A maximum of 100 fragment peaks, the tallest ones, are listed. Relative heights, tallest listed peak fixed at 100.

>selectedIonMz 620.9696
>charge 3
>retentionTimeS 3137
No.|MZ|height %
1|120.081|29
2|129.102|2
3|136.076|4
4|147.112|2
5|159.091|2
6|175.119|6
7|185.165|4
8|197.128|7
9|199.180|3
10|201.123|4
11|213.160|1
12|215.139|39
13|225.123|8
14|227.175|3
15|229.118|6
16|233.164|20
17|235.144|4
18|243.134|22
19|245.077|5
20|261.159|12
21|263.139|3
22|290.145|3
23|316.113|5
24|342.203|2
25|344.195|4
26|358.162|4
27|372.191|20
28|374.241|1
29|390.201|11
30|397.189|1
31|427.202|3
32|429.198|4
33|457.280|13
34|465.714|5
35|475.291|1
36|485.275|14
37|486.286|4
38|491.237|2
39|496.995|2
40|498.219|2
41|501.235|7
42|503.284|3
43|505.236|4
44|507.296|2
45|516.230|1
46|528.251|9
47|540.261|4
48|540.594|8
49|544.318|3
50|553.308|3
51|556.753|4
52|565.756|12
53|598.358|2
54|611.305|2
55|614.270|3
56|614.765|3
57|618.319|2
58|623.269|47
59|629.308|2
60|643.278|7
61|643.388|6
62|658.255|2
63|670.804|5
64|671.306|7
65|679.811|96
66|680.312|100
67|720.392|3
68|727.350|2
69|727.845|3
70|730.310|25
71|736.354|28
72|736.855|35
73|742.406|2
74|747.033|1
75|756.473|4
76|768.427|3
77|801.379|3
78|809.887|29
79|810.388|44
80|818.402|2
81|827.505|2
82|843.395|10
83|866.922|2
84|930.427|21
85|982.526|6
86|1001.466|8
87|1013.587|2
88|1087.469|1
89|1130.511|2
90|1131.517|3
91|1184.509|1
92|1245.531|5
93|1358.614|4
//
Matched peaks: y1 +R (175.119), y2 +D (290.145), y3 +H (427.202), y4 +T (528.251), y5 +D (643.278), y6 +S (730.310), y7 +L (843.395), y8 +S (930.427), y8^2 (465.714), y9 +A (1001.466), y9^2 (501.235), y10 +E (1130.511), y10^2 (565.756), y11 +D (1245.531), y11^2 (623.269), y12 +L (1358.614), y12^2 (679.811), y13^2 +I (736.354), y13^3 (491.237), y14^2 +F (809.887), y14^3 (540.261), b2 +EL (243.134), b3 +F (390.201), b4 +I (503.284), y10-18^2 (556.753), y11-18^2 (614.270), y12-18^2 (670.804), y13-18^2 (727.350), y13-17^2 (727.845), y14-17^2 (801.379), b2-18 (225.123), b3-18 (372.191), b4-18 (485.275), b5-18 (598.358), a2 (215.139), a4 (475.291), internal IL-28 (199.180), internal SL (201.123), internal IL (227.175), internal LD (229.118), internal LF-28 (233.164), internal DE (245.077), internal LF (261.159), internal DEA (316.113), internal ILD (342.203), internal LDE (358.162), internal LFI (374.241), internal LDEA (429.198), imm F (120.081), y12-18^2 isotope (671.306), y12^2 isotope (680.312), y13^2 isotope (736.855), y14^2 isotope (810.388), y10 isotope (1131.517)
Possible peptides:
1) ELFILDEASLSDTHDR, 0.99
PTMs: none; Chemical formula: C80H125N21O30; Calculated mass: 1859.8901 Da; Backbone bonds with an ion: 14 of 15; Protein: DNA repair and recombination protein RAD54-like (RAD54L, Q92698); Location: 663-678

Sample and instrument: The biological material was derived from Homo sapiens. The protease here was trypsin. Ion dissociation was performed by HCD.